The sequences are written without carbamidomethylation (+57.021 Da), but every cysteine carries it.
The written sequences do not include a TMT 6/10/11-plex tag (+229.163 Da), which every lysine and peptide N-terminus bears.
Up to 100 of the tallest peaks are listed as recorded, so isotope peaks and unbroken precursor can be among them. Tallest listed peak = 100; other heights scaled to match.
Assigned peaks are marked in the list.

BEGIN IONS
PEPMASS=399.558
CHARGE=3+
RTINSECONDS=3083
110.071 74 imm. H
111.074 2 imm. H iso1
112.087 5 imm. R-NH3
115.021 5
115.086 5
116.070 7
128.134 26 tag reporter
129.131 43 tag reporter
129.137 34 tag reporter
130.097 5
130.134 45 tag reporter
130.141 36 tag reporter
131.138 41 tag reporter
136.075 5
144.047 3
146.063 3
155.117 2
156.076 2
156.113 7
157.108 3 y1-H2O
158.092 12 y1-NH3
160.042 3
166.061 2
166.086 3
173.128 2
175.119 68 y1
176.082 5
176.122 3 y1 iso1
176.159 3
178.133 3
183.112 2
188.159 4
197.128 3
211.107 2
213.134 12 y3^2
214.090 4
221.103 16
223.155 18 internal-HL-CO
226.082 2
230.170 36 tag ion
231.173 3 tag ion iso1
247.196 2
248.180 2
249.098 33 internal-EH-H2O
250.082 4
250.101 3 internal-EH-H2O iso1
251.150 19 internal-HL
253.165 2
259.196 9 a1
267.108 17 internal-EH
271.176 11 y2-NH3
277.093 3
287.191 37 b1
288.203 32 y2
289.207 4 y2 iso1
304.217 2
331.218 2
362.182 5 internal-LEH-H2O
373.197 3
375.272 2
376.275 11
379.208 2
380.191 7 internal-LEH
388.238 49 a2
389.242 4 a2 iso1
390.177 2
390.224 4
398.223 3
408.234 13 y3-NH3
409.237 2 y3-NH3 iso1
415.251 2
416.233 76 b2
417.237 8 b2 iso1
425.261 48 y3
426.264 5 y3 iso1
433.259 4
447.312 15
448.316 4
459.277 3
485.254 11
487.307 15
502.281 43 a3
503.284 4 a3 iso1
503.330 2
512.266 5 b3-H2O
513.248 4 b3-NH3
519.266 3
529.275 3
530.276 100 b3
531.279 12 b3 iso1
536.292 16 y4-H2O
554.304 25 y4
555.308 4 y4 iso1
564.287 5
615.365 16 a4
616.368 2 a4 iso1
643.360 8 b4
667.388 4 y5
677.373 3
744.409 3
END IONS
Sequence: GENLEHLR (confidence 0.99)
Share of listed intensity explained: 83% | Bond coverage: 7 of 7 | Organism: Homo sapiens | Residues the ladder does not order: none

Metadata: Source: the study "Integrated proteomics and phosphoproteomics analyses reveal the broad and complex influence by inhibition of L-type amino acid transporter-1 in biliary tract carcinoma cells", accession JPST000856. organism=Homo sapiens. Experimental condition: strain: KKU-100; material: biliary tract cancer cells; extract: whole proteome. The proteins underwent trypsin digestion. Mass spectrometer used: Q Exactive.